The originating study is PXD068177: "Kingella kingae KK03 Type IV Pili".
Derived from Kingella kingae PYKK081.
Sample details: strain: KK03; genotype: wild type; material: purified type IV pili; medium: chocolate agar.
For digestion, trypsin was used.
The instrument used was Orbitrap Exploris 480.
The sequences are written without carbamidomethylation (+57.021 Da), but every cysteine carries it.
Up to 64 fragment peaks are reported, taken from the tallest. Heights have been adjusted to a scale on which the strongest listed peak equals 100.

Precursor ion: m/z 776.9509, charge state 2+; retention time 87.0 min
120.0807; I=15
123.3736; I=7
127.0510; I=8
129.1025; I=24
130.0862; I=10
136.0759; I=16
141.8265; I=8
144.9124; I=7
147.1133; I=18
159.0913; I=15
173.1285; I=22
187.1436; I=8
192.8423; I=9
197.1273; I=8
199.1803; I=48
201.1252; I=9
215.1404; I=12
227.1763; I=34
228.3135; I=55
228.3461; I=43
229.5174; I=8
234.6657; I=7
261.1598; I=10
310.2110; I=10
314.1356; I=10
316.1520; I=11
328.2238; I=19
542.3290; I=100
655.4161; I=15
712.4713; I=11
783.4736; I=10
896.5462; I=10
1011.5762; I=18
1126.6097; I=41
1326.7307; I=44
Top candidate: ILTVDDLQLPQGLK [secure, 99%]
Modifications: none | Elemental formula: C70H121N17O22 | Calculated mass: 1551.8872 Da | Error: +0.0 ppm | Intensity explained: 52% | Backbone bonds with an ion: 7 of 13 | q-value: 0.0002 | Protein's organism: Kingella kingae | Stretches of unproven order: D5-L7, P10-L13
Peak identities:
129.1025	y1-18
130.0862	y1-17
147.1133	y1
173.1285	int TV-28
187.1436	int LT-28
197.1273	int LT-18
199.1803	a2
201.1252	int TV
215.1404	int LT
227.1763	b2
310.2110	b3-18
316.1520	int TVD
328.2238	b3
655.4161	y6
783.4736	y7
1011.5762	b9
1126.6097	y10
1326.7307	y12